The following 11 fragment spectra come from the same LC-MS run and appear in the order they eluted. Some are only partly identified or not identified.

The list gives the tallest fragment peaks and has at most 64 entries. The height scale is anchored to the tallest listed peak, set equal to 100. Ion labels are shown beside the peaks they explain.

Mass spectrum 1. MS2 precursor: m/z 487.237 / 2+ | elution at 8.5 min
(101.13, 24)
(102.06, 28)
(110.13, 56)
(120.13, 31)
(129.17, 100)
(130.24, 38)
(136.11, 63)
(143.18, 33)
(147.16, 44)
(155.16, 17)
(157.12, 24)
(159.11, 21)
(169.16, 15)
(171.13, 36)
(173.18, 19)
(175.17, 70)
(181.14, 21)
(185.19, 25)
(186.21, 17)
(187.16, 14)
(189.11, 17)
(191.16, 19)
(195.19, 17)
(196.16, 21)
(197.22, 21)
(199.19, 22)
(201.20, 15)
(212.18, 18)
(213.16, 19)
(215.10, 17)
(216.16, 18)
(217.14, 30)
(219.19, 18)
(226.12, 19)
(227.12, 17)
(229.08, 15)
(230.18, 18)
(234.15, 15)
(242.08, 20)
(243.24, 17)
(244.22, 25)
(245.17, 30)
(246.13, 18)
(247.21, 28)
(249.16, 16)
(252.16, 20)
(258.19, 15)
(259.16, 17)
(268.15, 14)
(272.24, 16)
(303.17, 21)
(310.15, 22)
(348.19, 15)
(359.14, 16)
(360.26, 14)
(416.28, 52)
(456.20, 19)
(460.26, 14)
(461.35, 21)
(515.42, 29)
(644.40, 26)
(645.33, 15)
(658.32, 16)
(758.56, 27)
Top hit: no confident match

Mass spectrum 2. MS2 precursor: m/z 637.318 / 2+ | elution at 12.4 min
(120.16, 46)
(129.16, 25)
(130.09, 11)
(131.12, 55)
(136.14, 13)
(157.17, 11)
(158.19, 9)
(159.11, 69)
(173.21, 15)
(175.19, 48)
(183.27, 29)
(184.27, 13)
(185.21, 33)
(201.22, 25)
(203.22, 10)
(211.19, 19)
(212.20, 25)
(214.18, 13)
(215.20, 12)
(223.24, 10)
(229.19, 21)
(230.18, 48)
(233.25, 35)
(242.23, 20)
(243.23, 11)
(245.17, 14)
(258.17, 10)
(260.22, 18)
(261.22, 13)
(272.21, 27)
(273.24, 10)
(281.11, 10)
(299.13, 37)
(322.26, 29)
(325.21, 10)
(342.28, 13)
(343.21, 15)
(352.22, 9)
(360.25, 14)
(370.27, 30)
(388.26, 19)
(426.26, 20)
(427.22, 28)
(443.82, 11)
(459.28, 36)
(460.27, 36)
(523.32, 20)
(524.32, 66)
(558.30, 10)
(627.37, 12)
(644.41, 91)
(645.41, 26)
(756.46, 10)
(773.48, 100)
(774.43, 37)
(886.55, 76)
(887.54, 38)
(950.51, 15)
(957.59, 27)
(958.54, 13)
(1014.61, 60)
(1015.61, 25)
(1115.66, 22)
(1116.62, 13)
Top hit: no confident match

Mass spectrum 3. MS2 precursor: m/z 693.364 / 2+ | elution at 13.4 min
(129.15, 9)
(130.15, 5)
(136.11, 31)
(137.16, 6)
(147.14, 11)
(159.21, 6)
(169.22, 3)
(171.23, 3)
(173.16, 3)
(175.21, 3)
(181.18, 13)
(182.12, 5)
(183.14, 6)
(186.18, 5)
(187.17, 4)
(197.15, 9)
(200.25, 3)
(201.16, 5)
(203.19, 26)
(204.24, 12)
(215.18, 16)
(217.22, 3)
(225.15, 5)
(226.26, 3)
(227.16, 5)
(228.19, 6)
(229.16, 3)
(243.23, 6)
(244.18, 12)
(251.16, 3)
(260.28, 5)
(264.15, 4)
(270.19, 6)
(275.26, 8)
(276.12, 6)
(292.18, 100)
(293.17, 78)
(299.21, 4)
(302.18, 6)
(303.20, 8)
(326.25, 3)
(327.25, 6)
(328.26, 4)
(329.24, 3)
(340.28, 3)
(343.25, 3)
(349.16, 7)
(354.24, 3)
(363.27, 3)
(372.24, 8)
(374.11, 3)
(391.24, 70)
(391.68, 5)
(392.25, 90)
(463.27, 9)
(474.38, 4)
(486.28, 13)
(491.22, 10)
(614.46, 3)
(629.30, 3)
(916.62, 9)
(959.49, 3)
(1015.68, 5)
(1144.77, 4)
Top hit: unassigned

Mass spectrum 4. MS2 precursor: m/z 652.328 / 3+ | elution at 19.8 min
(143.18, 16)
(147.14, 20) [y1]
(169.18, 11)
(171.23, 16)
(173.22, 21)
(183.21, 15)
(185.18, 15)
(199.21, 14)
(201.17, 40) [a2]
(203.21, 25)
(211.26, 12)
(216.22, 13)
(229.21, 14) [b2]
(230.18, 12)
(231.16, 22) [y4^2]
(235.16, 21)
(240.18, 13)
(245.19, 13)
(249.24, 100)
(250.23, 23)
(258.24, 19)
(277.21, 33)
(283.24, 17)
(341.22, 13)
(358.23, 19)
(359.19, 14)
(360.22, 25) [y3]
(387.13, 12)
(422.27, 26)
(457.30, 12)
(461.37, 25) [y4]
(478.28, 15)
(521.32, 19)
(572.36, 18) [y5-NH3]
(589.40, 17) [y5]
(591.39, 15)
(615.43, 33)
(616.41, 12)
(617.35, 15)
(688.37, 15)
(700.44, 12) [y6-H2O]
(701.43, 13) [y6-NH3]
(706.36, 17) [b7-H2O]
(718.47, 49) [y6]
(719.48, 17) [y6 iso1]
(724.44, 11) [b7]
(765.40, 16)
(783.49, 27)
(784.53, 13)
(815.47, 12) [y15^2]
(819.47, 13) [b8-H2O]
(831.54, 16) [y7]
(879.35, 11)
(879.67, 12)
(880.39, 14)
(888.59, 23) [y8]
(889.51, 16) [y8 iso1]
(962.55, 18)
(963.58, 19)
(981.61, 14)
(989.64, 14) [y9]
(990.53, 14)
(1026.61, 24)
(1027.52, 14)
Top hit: EVPHSSSIETGIEQTNVK
Confidence in the match: very high, 99%
Explained intensity: 32%; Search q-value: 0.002

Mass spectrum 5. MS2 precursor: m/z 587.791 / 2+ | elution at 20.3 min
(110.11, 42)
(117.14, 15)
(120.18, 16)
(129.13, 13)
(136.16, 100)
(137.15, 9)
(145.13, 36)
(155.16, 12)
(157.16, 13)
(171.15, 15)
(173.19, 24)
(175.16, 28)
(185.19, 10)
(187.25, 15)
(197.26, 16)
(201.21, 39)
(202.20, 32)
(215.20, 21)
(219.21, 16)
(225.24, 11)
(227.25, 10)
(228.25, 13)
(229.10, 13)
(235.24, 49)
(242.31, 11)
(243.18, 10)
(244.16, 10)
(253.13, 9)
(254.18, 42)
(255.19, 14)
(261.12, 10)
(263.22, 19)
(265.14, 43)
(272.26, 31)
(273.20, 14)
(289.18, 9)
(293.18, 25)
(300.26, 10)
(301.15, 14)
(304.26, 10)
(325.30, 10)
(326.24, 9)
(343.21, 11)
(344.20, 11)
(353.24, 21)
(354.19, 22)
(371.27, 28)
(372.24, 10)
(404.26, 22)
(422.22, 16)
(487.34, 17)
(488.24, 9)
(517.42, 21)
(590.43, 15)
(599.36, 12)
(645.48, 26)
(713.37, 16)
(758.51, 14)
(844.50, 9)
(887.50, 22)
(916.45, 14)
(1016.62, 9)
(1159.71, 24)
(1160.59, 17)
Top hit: no peptide assigned

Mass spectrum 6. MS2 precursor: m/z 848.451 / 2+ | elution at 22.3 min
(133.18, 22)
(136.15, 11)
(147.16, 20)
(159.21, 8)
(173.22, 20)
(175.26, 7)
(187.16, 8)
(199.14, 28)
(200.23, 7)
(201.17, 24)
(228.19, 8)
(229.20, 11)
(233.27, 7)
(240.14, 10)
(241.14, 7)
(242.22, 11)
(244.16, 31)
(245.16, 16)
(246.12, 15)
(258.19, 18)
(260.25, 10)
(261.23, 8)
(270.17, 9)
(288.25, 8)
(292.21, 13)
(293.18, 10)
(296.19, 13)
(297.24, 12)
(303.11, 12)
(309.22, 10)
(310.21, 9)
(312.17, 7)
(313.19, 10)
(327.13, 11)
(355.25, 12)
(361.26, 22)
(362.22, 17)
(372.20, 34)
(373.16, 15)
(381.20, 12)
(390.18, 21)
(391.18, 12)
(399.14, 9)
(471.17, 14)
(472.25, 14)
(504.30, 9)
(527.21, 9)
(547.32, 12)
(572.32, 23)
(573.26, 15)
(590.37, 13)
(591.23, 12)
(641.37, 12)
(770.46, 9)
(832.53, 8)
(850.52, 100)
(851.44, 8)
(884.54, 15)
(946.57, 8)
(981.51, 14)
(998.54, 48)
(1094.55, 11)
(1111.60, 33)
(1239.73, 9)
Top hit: not identified

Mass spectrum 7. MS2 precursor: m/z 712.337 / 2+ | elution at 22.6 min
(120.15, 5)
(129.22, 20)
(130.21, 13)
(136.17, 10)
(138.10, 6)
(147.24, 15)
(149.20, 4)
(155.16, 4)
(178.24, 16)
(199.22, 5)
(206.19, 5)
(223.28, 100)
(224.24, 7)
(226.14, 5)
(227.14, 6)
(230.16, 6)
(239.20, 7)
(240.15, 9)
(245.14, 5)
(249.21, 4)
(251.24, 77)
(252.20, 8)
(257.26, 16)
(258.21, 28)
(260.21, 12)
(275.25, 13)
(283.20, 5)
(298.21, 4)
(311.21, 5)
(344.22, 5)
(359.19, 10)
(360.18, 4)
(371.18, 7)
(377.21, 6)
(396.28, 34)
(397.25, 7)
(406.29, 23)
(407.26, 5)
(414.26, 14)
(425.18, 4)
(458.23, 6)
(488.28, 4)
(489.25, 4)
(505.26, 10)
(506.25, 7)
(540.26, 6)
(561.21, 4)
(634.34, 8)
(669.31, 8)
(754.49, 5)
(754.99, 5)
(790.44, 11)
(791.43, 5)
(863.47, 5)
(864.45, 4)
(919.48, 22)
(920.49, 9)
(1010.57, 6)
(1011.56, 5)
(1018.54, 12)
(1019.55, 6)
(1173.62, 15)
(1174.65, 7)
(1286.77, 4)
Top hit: unknown

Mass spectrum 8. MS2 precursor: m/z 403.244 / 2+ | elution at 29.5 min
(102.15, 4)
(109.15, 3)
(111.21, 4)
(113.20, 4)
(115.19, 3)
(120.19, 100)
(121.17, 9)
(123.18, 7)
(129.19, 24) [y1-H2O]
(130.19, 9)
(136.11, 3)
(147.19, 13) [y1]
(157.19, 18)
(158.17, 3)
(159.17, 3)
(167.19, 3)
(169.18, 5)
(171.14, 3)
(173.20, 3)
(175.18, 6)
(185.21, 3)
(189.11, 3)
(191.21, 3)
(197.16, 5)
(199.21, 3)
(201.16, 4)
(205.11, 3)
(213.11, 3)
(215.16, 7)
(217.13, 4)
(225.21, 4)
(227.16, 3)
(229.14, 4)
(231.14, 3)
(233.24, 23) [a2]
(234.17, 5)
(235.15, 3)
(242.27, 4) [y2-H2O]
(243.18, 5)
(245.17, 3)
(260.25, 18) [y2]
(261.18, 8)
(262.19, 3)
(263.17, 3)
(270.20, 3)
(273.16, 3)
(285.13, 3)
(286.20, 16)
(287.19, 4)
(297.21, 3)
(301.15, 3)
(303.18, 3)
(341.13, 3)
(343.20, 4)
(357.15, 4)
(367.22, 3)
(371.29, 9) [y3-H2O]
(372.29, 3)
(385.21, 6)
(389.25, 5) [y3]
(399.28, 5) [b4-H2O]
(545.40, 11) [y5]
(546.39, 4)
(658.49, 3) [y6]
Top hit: FLGVELK
Confidence in the match: moderate, 80%
Close rivals: none of these - very low, 20%

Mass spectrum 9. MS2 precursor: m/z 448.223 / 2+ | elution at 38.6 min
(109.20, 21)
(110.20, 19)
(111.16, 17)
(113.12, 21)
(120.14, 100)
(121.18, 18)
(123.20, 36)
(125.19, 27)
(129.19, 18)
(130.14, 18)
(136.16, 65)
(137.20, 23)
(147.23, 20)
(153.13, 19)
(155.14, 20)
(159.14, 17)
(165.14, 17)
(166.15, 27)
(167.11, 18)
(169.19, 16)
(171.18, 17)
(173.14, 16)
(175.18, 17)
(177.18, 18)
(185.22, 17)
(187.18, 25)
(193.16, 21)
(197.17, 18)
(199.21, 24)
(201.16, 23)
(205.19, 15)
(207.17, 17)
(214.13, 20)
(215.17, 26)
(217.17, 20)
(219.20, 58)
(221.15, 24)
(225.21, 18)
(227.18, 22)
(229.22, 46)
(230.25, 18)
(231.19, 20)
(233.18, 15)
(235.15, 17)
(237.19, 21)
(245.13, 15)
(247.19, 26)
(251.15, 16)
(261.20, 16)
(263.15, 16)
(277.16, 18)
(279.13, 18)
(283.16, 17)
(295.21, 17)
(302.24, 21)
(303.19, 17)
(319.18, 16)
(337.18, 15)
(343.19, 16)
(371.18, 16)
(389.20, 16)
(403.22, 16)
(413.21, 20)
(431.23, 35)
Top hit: unknown

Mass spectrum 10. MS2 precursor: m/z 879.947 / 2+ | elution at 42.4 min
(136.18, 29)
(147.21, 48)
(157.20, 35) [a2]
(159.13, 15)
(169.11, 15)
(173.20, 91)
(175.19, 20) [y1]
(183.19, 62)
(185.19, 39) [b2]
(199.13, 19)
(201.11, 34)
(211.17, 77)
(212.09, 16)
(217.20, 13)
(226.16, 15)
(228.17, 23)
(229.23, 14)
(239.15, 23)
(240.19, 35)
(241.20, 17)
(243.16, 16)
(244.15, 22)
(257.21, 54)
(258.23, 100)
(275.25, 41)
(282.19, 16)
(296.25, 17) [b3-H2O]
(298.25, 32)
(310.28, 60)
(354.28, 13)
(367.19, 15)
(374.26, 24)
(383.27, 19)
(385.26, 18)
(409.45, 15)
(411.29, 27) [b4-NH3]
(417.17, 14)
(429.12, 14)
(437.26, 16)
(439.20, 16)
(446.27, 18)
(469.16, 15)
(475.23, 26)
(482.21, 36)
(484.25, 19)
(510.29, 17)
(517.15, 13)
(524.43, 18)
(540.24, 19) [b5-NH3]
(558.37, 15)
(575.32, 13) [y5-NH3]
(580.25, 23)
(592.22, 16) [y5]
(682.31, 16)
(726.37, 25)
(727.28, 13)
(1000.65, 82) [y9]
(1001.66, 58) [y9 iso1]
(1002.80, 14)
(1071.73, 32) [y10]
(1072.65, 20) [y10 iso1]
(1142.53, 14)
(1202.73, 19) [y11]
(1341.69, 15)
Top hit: ALENEMAPVVIMATNR
Confidence in the match: moderate, 80%
Close rivals: none of these - very low, 20%

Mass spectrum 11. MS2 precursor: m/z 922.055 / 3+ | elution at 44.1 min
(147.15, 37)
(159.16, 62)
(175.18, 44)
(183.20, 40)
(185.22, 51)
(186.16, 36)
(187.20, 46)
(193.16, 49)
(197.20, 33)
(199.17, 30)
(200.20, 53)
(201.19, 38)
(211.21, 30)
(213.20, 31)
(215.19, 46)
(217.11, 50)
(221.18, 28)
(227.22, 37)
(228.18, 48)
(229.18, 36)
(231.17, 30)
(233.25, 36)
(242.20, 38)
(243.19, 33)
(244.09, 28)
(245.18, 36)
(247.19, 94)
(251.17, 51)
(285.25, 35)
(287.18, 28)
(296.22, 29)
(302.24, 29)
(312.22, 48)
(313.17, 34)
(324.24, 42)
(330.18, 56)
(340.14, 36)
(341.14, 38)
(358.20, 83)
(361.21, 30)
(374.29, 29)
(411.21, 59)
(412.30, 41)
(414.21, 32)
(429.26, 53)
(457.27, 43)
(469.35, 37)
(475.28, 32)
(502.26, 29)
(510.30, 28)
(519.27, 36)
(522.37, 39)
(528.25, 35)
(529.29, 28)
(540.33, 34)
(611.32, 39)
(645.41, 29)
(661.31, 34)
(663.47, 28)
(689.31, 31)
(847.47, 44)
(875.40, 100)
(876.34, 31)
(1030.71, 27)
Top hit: unknown

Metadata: Taxon: Apis mellifera. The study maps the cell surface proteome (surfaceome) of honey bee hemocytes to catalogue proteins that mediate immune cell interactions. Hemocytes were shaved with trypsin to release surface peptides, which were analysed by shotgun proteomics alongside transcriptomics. Enzyme: trypsin. Instrument = Orbitrap Exploris 240; fragmentation = HCD. Fragment tolerance: 0.5 m/z.